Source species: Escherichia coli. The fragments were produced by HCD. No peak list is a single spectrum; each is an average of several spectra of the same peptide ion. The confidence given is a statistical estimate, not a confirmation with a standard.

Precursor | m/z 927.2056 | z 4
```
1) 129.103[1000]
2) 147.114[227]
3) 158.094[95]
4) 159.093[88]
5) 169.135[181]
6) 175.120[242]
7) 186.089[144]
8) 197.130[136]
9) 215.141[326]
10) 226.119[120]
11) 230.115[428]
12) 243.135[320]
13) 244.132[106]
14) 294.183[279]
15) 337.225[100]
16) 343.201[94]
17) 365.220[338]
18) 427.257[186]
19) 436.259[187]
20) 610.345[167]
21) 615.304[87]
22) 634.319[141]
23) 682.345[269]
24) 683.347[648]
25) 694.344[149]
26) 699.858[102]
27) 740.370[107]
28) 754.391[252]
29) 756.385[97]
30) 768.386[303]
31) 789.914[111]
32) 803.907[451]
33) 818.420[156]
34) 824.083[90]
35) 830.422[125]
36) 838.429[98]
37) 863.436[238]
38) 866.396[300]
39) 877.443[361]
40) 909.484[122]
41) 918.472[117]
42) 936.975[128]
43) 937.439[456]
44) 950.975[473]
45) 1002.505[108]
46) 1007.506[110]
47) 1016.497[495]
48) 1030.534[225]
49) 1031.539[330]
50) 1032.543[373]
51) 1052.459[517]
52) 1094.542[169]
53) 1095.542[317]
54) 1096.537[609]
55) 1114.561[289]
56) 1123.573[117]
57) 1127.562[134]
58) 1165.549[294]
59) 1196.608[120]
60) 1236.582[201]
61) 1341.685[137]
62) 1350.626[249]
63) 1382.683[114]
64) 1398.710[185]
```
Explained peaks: 147.11 (y1 +K) | 294.18 (y2 +F) | 365.22 (y3 +A) | 436.26 (y4 +A) | 694.34 (y6 +EE) | 866.40 (y8 +GD) | 937.44 (y9 +A) | 1052.46 (y10 +D) | 1165.55 (y11 +L) | 1236.58 (y12 +A) | 1350.63 (y13 +N) | 243.14 (b2 +IE) | 427.26 (b4 +AL) | 1127.56 (b9) | 1341.69 (b11 +TL) | 1398.71 (b12 +G) | 699.86 (b12++) | 768.39 (b13++ +H) | 803.91 (b14++ +A) | 877.44 (b15++ +F) | 950.98 (b16++ +F) | 634.32 (b16+++) | 1016.50 (b17++ +M) | 1114.56 (b19++ +PV) | 824.08 (b21+++ +KN) | 129.10 (y1-H2O) | 215.14 (a2) | 158.09 (NA-CO internal) | 169.14 (PV-CO internal) | 186.09 (NA internal) | 197.13 (PV internal)
Peptide: IEALYDREHTLGHAFFMPVKNALDAGDEEAAFK
ID confidence: confident
Modifications: none
Chemical formula: C167H249N43O51S
Calculated monoisotopic mass: 3704.7933 Da
Intensity explained: 57%
Backbone bonds with an ion: 22 of 32
Stretches of unproven order: I1-E2, A3-L4, Y5-H9, T10-L11, P18-V19, G26-D27